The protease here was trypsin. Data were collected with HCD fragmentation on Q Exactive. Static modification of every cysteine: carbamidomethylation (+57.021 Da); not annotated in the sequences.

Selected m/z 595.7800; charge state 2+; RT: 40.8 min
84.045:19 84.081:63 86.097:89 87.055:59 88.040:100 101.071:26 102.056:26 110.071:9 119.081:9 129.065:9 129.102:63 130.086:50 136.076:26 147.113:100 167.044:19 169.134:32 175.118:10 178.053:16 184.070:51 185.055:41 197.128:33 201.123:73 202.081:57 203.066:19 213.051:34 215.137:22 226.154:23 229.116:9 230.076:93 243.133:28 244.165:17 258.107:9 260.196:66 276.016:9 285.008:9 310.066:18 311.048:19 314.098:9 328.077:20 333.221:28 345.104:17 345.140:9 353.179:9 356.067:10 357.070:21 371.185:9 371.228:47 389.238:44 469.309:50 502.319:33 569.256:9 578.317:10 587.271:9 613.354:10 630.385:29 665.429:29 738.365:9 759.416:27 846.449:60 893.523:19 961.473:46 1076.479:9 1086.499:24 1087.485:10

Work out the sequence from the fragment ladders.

Converting the precursor at m/z 595.7800 (2+) to neutral mass gives 1189.545 Da.

Here is the y series, read from the C-terminus and starting from water plus a proton (19.018):
y1 147.113: +128.095 = K
y2 260.196: +113.083 = L/I
y3 389.238: +129.042 = E
y4 502.319: +113.081 = L/I
y5 630.385: +128.066 = Q
y6 759.416: +129.031 = E
y7 846.449: +87.033 = S
y8 961.473: +115.024 = D
Whole peptide (MH+) minus the last y ion: 229.08 = possibly D + N (order not shown)

b series, read from the N-terminus, beginning at a proton (1.007):
b2 230.076: +229.069 = possibly D + N (order not shown)
b3 345.104: +115.028 = D

That gives <229.069>DSEQLELK; these steps do not settle the rest. I and L are not distinguished.

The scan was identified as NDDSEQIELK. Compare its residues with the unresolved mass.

229.069: ND, 229.070 by calculation
The peptide's calculated mass is 1189.546 Da.

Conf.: 99%
Matched peaks:
imm(E-H2O)	84.045
imm(K-NH3)	84.081
imm(L/I)	86.097
a1	87.055
imm(D)	88.040
imm(Q)	101.071
imm(E)	102.056
y1-H2O	129.102
y1-NH3	130.086
y1	147.113
internal-DS-H2O	185.055
a2	202.081
internal-DS	203.066
b2-NH3	213.051
internal-IE-CO	215.137
b2	230.076
internal-IE	243.133
internal-EQ	258.107
y2	260.196
b3-NH3	328.077
b3	345.104
internal-SEQ	345.140
y3-H2O	371.228
y3	389.238
y4	502.319
precursor-NH3^2	587.271
y5-NH3	613.354
y5	630.385
y6	759.416
y7	846.449
y8	961.473